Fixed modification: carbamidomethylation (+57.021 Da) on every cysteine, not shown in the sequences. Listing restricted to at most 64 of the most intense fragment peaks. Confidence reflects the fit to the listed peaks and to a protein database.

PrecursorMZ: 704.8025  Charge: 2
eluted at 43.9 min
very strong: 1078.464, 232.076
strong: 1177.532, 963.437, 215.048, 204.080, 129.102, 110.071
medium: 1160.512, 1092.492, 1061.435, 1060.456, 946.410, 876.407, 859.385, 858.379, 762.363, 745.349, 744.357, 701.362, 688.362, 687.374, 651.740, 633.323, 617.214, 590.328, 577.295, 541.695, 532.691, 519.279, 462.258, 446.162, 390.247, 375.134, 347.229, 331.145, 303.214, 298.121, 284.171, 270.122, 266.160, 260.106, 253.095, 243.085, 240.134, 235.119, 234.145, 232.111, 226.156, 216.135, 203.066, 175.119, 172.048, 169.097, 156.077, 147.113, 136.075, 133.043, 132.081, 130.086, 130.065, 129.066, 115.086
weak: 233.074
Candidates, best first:
1. ACVDSNENGDLSK, 99%
Mods: only the fixed ones
Elemental formula: C54H89N17O25S
Calculated mass: 1407.5936 Da
Error: -2.3 ppm
Matched intensity: 58%
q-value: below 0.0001
Order not shown by the fragments: A1-C2
Interpreted peaks: 129.102 is y1-H2O; 130.086 is y1-NH3; 133.043 is C(cam) immonium; 147.113 is y1; 203.066 is internal-DS; 204.080 is a2; 216.135 is y2-H2O; 232.076 is b2; 232.111 is internal-CV-CO; 234.145 is y2; 260.106 is internal-CV; 331.145 is b3; 347.229 is y3; 375.134 is internal-CVD; 462.258 is y4; 519.279 is y5; 633.323 is y6; 744.357 is y7-H2O; 762.363 is y7; 859.385 is y8-NH3; 876.407 is y8; 946.410 is y9-NH3; 963.437 is y9; 1060.456 is y10-H2O; 1061.435 is y10-NH3; 1078.464 is y10; 1160.512 is y11-NH3; 1177.532 is y11

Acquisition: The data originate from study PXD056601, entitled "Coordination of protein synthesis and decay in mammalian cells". The sample originates from Mus musculus. The proteins had been digested by trypsin. The mass spectrometer used was Orbitrap Exploris 480, with HCD as the fragmentation method.